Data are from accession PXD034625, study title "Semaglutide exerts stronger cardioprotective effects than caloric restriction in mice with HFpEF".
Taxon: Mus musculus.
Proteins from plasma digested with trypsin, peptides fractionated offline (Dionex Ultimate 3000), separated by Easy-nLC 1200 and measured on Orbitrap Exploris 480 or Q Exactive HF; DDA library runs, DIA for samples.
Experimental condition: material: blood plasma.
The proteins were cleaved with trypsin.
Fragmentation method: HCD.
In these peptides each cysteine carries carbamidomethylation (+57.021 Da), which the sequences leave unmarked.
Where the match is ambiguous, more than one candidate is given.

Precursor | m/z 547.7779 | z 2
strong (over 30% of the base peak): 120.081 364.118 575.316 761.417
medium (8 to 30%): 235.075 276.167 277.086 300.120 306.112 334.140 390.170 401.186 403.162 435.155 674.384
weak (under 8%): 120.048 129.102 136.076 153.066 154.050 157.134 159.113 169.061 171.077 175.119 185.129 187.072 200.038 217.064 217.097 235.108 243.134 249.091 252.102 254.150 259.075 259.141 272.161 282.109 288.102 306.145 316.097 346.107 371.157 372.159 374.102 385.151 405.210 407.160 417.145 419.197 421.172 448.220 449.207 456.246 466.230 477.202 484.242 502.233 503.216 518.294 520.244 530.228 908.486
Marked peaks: {"175.119": "y1", "276.167": "y2", "405.210": "y3", "518.294": "y4", "575.316": "y5", "674.384": "y6", "761.417": "y7", "908.486": "y8", "187.072": "b2", "334.140": "b3", "421.172": "b4", "520.244": "b5", "259.141": "y2-NH3", "169.061": "b2-H2O", "403.162": "b4-H2O", "502.233": "b5-H2O", "306.145": "a3", "217.097": "internal-FS-H2O", "235.108": "internal-FS", "243.134": "internal-LE", "120.081": "imm F"}
First choice: [Formyl]-SAFSVGLETR
Probability correct: 80%
Next best: S[Formyl]AFSVGLETR (confidence 10%)
Localization is not certain.